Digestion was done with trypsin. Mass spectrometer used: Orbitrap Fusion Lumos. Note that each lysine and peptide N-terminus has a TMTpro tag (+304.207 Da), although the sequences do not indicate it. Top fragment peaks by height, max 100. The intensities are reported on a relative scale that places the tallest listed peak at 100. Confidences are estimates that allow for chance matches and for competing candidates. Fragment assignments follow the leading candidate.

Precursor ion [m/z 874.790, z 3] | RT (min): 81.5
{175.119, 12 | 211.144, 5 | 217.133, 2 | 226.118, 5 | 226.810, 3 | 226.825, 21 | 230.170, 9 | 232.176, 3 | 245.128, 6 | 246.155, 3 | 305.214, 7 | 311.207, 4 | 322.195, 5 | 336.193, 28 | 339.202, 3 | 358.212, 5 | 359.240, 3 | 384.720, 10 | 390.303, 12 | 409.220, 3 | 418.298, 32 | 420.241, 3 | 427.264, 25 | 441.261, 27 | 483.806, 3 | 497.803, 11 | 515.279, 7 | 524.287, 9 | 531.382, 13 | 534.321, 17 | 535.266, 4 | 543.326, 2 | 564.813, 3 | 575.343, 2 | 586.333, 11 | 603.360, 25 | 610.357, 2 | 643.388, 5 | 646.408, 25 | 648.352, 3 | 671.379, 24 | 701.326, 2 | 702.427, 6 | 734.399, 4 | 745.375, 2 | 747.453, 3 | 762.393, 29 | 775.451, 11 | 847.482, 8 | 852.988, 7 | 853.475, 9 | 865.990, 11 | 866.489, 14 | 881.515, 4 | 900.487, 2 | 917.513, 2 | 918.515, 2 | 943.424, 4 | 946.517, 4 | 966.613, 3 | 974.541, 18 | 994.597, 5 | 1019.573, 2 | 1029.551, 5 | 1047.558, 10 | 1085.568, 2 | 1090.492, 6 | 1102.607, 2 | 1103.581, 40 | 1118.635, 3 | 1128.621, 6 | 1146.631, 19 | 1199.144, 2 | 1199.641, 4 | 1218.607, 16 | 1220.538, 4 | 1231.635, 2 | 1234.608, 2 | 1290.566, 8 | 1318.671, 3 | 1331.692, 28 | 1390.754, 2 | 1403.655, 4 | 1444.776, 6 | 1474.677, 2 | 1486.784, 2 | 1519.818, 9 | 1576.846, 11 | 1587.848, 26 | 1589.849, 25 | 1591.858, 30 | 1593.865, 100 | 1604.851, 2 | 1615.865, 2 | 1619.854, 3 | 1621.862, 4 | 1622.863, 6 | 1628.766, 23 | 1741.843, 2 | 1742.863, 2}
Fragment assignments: 175.119 y1 +R, 409.220 y3 +FS, 701.326 y5 +YE, 943.424 y7 +NQ, 1090.492 y8 +F, 1290.566 y10 +AE, 1403.655 y11 +I, 1628.766 y14 +PGA, 1741.843 y15 +L, 534.321 b2 +TQ, 671.379 b3 +H, 336.193 b3^2, 384.720 b4^2 +P, 881.515 b5 +L, 441.261 b5^2, 994.597 b6 +L, 497.803 b6^2, 610.357 b9^2 +PGA, 643.388 a3, 226.118 internal PGA, 339.202 internal LPGA, 305.214 intact tag
Call: TQHPLLPGAIAEFNQYEFSR
Posterior probability: 99%
Other contenders: none found
Mods: only the fixed ones
Formula: C114[13C]7H181N29[15N]2O34
Backbone bonds with an ion: 12 of 19
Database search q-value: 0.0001
Neutral mass: 2621.348 Da
Order not shown by the fragments: T1-Q2, P7-A9, A11-E12, N14-Q15, Y16-E17, F18-S19